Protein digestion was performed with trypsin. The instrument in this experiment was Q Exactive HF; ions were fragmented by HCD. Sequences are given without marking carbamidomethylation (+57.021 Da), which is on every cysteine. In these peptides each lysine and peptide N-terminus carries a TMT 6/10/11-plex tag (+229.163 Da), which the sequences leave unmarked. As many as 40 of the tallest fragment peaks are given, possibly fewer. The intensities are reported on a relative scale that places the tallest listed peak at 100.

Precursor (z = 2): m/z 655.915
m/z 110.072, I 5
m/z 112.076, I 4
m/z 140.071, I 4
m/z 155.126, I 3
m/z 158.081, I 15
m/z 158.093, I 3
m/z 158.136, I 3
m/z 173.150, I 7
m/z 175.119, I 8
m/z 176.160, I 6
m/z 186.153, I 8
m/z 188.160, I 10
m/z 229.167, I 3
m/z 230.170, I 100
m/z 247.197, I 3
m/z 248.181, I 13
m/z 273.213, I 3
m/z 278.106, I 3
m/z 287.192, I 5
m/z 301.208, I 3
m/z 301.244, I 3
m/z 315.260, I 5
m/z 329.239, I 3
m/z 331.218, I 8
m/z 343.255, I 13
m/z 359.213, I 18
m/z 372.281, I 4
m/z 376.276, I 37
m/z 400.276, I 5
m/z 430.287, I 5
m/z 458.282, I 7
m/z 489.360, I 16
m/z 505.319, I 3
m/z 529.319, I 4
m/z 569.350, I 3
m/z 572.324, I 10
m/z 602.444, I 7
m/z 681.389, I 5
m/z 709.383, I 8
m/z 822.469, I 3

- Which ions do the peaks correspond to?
  y1 +K (376.276); y2 +L (489.360); y3 +I (602.444); b1 +E (359.213); b2 +V (458.282); b3 +N (572.324); b4 +H (709.383); b5 +I (822.469); a1 (331.218); a2 (430.287); a4 (681.389); imm H (110.072); whole tag (230.170)

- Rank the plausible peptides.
  EVNHILK - 99%

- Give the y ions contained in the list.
  y1, y2 and y3.

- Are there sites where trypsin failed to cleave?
  None.